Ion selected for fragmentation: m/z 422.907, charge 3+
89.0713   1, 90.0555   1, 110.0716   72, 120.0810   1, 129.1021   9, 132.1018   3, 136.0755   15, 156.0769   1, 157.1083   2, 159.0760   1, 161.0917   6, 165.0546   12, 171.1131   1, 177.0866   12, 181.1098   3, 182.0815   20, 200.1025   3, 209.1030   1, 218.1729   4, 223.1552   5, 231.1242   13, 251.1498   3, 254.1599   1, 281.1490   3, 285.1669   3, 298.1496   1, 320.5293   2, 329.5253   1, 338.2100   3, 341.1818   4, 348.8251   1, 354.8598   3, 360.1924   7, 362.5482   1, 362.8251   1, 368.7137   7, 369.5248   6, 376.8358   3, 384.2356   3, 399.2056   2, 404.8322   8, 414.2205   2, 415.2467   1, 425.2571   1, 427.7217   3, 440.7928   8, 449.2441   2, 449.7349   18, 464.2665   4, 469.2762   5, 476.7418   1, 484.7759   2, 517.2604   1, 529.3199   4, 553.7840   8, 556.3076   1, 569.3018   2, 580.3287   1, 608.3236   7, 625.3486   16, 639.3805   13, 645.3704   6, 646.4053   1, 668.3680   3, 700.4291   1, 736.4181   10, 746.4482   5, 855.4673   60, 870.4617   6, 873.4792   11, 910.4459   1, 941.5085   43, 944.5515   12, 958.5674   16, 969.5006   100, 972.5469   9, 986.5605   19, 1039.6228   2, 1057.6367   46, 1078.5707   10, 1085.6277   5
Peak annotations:
y1	182.08
y2	281.15
b2	285.17
b3	384.24
b5	608.32
b6	736.42
b6²⁺	368.71
b7	873.48
b8	986.56
b9	1085.63
b7-H2O	855.47
b8-H2O²⁺	484.78
a5	580.33
a8	958.57
a9	1057.64
imm H	110.07
imm Y	136.08
First choice: RQVSHKHIVY
How sure: confident
Modifications: none; Formula: C57H91N19O14; Theoretical neutral mass: 1265.6993 Da; Backbone bonds with an ion: 7 of 9; Protein: Tyrosine-protein kinase JAK1 (JAK1, P23458); Taxon: Homo sapiens; Measured neutral mass: 1265.699 Da

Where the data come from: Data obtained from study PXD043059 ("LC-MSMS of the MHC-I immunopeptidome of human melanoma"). Sample: Homo sapiens. The peptides were analyzed without enzymatic digestion. Data acquired on orbitrap.